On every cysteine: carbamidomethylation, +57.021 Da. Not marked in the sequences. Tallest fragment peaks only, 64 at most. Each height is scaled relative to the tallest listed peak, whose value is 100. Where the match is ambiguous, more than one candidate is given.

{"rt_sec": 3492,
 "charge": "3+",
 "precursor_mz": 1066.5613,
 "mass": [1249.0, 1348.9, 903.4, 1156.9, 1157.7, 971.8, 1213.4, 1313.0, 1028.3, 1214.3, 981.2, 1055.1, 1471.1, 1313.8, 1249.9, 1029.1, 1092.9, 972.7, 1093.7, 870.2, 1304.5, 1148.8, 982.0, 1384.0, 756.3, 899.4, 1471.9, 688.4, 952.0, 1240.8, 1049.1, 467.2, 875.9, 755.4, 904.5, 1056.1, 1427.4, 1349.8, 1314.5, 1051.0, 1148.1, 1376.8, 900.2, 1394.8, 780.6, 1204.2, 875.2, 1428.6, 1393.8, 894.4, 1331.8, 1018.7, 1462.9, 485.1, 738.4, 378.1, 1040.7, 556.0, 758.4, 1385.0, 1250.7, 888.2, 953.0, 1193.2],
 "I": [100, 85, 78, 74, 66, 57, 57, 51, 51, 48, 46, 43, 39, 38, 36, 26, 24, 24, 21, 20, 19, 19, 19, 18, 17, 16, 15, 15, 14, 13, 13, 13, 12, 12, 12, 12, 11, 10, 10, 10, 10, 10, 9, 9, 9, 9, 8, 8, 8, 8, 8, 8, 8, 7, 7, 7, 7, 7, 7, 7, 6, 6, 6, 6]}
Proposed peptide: EQSSAAQAIQELHGSTALGPRPLFVSYALR
Confidence in the match: 90%
Modifications: none | Formula: C141H225N41O44 | Intensity explained: 50% | Backbone bonds with an ion: 13 of 29 | Neutral mass: 3196.662 Da | Order taken from the database: E1-Q2, G14-T16, A17-R30
Marked peaks:
688.4,y12^2 or b13-H2O^2
755.4,b8-H2O
756.3,b8-NH3
780.6,y14^2
899.4,y25^3
903.4,y17^2
952.0,y27^3
971.8,y18^2
981.2,y28^3
1028.3,y19^2
1092.9,y20^2
1156.9,y21^2
1204.2,y22-H2O^2
1213.4,y22^2
1249.0,y23^2
1313.0,y24^2
1376.8,b13-NH3
1384.0,y26^2
1393.8,b13
1394.8,b13 13C
1427.4,y27^2
1471.1,y28^2

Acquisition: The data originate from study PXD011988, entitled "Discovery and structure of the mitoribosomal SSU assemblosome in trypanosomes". Species of origin: Trypanosoma brucei brucei TREU927. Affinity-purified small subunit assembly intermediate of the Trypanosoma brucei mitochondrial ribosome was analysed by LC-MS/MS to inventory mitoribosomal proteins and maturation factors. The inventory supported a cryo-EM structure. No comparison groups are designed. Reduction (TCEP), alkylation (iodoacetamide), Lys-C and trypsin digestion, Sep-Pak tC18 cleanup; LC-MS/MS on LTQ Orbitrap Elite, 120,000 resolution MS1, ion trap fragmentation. Experimental condition: strain: TREU927; material: affinity-purified mitoribosomal small subunit assembly intermediate. Proteins were cut into peptides with trypsin. These spectra were measured on LTQ Orbitrap Elite. The fragment scans are low resolution (about ±0.5 m/z).